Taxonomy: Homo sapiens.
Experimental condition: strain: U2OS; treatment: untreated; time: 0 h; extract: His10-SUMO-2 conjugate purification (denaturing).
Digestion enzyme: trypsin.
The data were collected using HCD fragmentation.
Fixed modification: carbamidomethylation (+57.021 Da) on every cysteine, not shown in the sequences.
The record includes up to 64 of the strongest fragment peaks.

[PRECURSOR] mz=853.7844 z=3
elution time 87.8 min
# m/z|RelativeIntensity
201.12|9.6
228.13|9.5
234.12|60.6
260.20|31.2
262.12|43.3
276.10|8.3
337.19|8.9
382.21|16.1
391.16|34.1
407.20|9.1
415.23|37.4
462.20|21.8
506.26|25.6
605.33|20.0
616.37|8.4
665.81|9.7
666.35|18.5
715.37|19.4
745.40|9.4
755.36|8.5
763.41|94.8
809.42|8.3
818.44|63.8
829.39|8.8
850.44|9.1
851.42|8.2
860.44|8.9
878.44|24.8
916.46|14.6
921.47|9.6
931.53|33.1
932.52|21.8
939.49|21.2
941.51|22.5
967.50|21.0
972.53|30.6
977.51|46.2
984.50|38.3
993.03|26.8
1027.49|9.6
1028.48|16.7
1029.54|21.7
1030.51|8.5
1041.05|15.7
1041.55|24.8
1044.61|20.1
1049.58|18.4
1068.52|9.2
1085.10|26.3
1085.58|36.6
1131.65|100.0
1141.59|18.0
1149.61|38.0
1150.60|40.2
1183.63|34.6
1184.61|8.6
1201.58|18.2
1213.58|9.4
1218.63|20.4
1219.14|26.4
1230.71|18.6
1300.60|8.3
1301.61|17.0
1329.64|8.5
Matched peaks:
m/z 201.12: internal SL
m/z 228.13: internal LN
m/z 234.12: a2
m/z 260.20: y2
m/z 262.12: b2
m/z 391.16: b3
m/z 462.20: b4
m/z 506.26: y4
m/z 605.33: y5
m/z 818.44: y7
m/z 916.46: b8
m/z 931.53: y8
m/z 993.03: y19²⁺
m/z 1030.51: b10
m/z 1044.61: y9
m/z 1049.58: y20²⁺
m/z 1085.10: y21²⁺
m/z 1131.65: y10
m/z 1149.61: y22²⁺
m/z 1201.58: b12
m/z 1230.71: y11
m/z 1329.64: b13
Best candidate: NFEALNARGGGNQVSLLNVVMDLK (0.99)
Theoretical neutral mass: 2558.3275 Da; Matched intensity: 44%; Cleavages seen: 15 of 23; From protein: Chromodomain-helicase-DNA-binding protein 4 (CHD4, Q14839); Protein positions: 993-1016; Precursor neutral mass: 2558.331 Da; Stretches of unproven order: N1-F2, N6-R8, G11-N12, N18-V19, M21-D22, L23-K24